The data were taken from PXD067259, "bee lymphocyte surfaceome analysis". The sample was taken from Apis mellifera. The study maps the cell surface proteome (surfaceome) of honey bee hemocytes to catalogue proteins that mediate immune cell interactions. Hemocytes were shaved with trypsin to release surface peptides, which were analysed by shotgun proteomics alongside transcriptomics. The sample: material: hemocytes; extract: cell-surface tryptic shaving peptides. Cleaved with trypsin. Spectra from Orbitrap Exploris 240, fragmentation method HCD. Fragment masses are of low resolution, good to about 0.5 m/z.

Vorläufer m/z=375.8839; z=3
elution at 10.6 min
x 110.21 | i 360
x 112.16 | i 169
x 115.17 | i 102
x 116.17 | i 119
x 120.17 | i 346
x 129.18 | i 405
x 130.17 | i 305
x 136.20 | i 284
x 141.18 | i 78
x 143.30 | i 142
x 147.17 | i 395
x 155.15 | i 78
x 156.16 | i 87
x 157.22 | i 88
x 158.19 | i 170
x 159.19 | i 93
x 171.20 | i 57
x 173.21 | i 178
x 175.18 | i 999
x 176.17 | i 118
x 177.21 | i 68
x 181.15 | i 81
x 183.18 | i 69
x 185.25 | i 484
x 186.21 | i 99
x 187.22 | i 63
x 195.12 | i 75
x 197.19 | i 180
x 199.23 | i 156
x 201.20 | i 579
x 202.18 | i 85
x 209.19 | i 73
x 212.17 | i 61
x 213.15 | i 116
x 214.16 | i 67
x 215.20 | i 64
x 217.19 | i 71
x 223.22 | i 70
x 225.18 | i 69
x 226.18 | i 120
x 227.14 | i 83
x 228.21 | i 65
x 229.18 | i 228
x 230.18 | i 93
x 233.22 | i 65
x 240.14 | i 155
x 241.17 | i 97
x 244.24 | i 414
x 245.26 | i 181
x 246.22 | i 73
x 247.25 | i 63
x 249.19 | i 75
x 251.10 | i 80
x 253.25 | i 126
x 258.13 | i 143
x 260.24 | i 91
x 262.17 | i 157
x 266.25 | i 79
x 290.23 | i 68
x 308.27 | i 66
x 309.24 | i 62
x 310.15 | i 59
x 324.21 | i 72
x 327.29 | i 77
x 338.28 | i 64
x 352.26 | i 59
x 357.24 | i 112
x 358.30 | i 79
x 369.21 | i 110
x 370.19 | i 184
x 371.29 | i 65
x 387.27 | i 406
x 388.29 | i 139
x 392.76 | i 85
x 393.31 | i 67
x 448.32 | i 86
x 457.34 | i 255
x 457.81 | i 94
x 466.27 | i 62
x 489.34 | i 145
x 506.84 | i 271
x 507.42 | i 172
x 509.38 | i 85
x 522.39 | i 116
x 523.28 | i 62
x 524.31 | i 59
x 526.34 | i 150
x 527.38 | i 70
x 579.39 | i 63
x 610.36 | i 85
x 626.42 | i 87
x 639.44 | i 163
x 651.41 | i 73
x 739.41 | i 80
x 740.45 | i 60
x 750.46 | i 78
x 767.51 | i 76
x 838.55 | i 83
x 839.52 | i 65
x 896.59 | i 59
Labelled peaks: 155.15 b2-18; 157.22 y1-18; 158.19 y1-17; 173.21 b2; 175.18 y1; 212.17 b3-18; 370.19 prec-18(3+); 457.34 b5; 838.55 b10; 896.59 y9
Putative IDs: {"ATGQVGPGIGLR": "likely, 75%", "something unlisted": "unlikely, 25%"}
Measured neutral mass: 1124.630 Da